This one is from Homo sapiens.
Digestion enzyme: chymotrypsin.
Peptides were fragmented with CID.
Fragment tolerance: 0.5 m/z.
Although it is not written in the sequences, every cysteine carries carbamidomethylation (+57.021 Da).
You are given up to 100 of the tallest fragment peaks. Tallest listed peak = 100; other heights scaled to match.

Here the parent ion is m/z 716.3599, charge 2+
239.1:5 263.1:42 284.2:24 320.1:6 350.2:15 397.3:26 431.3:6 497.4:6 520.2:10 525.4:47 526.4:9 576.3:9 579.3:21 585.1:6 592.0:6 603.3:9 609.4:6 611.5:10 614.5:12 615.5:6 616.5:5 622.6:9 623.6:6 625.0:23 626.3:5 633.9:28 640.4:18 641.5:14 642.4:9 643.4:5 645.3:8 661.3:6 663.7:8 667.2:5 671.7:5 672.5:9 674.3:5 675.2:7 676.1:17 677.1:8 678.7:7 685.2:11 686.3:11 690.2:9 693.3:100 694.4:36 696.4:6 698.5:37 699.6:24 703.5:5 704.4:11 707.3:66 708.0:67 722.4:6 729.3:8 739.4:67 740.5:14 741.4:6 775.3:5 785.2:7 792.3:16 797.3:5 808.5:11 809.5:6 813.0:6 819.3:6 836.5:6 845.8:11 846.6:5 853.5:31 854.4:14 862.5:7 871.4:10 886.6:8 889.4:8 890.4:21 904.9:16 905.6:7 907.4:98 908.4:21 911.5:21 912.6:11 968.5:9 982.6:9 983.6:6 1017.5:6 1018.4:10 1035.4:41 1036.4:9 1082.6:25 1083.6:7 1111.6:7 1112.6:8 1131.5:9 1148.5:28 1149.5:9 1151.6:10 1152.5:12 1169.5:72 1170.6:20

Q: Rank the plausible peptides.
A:
1) GIILQDVNDNSPF, probability 99%

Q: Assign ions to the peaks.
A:
- 263.1: y2+
- 350.2: y3+
- 579.3: y5+
- 693.3: y6+
- 792.3: y7+
- 907.4: y8+
- 1035.4: y9+
- 1148.5: y10+
- 284.2: b3+
- 397.3: b4+
- 525.4: b5+
- 640.4: b6+
- 739.4: b7+
- 853.5: b8+
- 968.5: b9+
- 1082.6: b10+
- 1169.5: b11+
- 675.2: y6-H2O+
- 775.3: y7-NH3+
- 889.4: y8-H2O+
- 890.4: y8-NH3+
- 1018.4: y9-NH3+
- 1131.5: y10-NH3+
- 722.4: b7-NH3+
- 836.5: b8-NH3+
- 1151.6: b11-H2O+
- 1152.5: b11-NH3+
- 497.4: a5+
- 707.3: prec-H2O++
- 526.4: b5+ isotope
- 694.4: y6+ isotope
- 740.5: b7+ isotope
- 854.4: b8+ isotope
- 908.4: y8+ isotope
- 1036.4: y9+ isotope
- 1083.6: b10+ isotope
- 1149.5: y10+ isotope
- 1170.6: b11+ isotope

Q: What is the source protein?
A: Desmocollin-2 (DSC2, Q02487), residues 564 to 576.